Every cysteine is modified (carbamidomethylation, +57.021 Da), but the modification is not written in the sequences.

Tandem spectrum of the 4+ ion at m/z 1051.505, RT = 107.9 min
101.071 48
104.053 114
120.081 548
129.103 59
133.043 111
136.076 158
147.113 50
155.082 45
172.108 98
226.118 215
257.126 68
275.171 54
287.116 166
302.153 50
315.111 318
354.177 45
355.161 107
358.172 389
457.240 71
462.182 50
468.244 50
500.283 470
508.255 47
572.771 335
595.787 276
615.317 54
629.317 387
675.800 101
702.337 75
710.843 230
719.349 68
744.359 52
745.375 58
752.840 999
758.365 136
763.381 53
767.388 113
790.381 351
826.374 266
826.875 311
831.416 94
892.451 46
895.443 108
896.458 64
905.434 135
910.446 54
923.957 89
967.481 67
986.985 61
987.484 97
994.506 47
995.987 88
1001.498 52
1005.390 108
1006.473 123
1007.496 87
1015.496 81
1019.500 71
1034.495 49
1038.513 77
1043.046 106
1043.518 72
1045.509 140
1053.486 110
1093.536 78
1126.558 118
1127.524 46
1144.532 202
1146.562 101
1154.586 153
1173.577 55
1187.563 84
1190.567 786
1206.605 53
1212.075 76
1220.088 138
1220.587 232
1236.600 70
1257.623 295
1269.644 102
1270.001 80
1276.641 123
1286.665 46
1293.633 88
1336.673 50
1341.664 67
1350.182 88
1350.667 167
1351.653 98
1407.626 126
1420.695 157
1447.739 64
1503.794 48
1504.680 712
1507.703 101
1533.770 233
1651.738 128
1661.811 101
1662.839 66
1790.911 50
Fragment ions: imm(Q) at 101.071, imm(M) at 104.053, imm(F) at 120.081, y1-H2O at 129.103, imm(C(cam)) at 133.043, imm(Y) at 136.076, y1 at 147.113, internal PG at 155.082, internal PQ at 226.118, internal QQ at 257.126, y2 at 275.171, internal GMI at 302.153, internal PGC at 315.111, internal PQQ at 354.177, internal PQE at 355.161, internal FPGC at 462.182, internal PQEI at 468.244, y4 at 500.283, b9++ at 508.255, b10++ at 572.771, y10++ at 595.787, y5 at 629.317, y11++ at 675.800, b12-NH3++ at 702.337, b12++ at 710.843, b6 at 719.349, y13++ at 752.840, y6 at 758.365, b13++ at 767.388, b7 at 790.381, y14++ at 826.374, y14++ 13C at 826.875, b14++ at 831.416, b15++ at 895.443, y7 at 905.434, b16++ at 923.957, b17++ at 967.481, b18-H2O++ at 986.985, b18-NH3++ at 987.484, b18++ at 995.987, y8 at 1006.473, b9 at 1015.496, b19-H2O++ at 1043.518, y9 at 1093.536, b10-NH3 at 1127.524, b10 at 1144.532, b21++ at 1154.586, y10 at 1190.567, b22++ at 1220.088, b22++ 13C at 1220.587, b11 at 1257.623, b23++ at 1276.641, b24-NH3++ at 1341.664, b24++ at 1350.182, y12 at 1407.626, b12 at 1420.695, y13 at 1504.680, b13 at 1533.770, y14 at 1651.738, b14 at 1661.811
Peptide call: RPSYTNAPQEIYIQQGSGIFGMIFPGCPSTFEEPQQK, 98%
Modifications: only the fixed ones; Chemical formula: C188H280N48O58S2; Monoisotopic mass: 4201.9878 Da; Intensity explained: 76%; Bonds covered: 27 of 36; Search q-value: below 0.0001; Measured neutral mass: 4201.991 Da

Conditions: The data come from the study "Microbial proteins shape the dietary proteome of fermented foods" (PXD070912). Sample conditions: material: tempeh; extract: SDS lysate, S-Trap tryptic peptides. The digestion used trypsin. Recorded with HCD fragmentation (instrument: Orbitrap Exploris 480).